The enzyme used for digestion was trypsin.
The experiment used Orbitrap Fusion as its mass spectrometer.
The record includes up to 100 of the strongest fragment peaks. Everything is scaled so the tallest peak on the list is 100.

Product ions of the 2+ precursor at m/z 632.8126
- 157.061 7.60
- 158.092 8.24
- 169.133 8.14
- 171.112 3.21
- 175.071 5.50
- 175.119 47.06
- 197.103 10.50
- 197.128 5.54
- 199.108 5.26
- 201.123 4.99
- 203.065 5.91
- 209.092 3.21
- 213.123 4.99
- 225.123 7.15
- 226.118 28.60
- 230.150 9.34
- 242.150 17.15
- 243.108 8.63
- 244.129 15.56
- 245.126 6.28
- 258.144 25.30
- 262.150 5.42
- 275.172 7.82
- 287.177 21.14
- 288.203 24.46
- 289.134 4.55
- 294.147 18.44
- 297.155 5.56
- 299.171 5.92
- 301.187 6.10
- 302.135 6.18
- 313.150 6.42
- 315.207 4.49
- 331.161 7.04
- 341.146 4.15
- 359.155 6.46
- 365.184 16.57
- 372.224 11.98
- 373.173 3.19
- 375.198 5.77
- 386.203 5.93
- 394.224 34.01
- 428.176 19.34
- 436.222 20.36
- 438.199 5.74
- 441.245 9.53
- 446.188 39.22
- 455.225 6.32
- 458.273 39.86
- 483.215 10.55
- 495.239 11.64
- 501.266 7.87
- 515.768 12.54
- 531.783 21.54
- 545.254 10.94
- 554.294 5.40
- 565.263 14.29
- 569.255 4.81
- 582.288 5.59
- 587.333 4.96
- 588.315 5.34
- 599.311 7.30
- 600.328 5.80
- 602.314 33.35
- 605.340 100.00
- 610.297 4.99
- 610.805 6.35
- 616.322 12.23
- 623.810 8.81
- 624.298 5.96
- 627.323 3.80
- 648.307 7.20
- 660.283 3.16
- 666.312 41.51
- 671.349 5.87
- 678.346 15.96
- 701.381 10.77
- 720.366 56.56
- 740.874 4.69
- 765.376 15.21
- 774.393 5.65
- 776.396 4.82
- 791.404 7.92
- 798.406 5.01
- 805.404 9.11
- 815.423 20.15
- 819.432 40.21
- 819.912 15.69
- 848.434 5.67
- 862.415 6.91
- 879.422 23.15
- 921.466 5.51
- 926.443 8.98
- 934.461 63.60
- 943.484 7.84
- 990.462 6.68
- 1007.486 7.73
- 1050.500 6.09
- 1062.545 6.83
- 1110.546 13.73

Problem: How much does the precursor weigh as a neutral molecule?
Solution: 1263.611 Da [(m/z − 1.00728) × 2].

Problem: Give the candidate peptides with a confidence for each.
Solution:
1. SDKDVDFPVSR (near certain, 99%)

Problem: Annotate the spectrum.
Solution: y1-NH3 (158.09); a2 (175.07); y1 (175.12); b2 (203.07); y2-NH3 (245.13); y2 (262.15); b3-H2O (313.15); b3 (331.16); DKD internal (359.16); b4-H2O (428.18); y4-NH3 (441.25); b4 (446.19); y4 (458.27); y9²⁺ (531.78); b5 (545.25); y5-H2O (587.33); y5-NH3 (588.32); y5 (605.34); prec-H2O²⁺ (623.81); prec-NH3²⁺ (624.30); b6 (660.28); y6 (720.37); y7 (819.43); y8 (934.46)

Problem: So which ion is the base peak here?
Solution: m/z 605.340 is assigned as y5, that is, the last 5 residues (FPVSR), charge 1+.

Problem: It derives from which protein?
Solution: D-isomer specific 2-hydroxyacid dehydrogenase family protein (SPO0913, Q5LUY9, Ruegeria pomeroyi), residues 179 to 189.